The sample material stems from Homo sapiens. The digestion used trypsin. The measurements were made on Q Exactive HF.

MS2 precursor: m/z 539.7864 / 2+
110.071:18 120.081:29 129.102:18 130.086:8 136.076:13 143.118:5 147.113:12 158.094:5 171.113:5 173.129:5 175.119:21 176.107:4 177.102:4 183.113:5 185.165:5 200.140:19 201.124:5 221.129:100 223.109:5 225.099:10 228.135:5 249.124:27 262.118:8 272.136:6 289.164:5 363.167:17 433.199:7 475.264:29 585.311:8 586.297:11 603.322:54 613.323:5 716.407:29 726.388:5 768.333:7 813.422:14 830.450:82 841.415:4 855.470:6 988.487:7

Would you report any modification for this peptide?
No.

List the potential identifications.
TFNIQSVNR
Confidence: 99%
Close rivals: nothing close

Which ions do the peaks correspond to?
immonium F = 120.08; y1-17 = 158.09; y1 = 175.12; internal NI-28 = 200.14; a2 = 221.13; internal NI = 228.14; b2 = 249.12; internal FN = 262.12; y2-17 = 272.14; y2 = 289.16; b3 = 363.17; y4 = 475.26; y5-18 = 585.31; b5-18 = 586.30; y5 = 603.32; y6 = 716.41; y7-17 = 813.42; y7 = 830.45

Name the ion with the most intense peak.
m/z 221.129 is identified as a2, representing the first 2 residues (TF), charge 1+, minus CO.

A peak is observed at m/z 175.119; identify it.
m/z 175.119: y1, the last residue (R), charge 1+.

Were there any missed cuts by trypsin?
It has none.

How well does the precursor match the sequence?
Computed m/z 539.7856, giving +1.4 ppm error.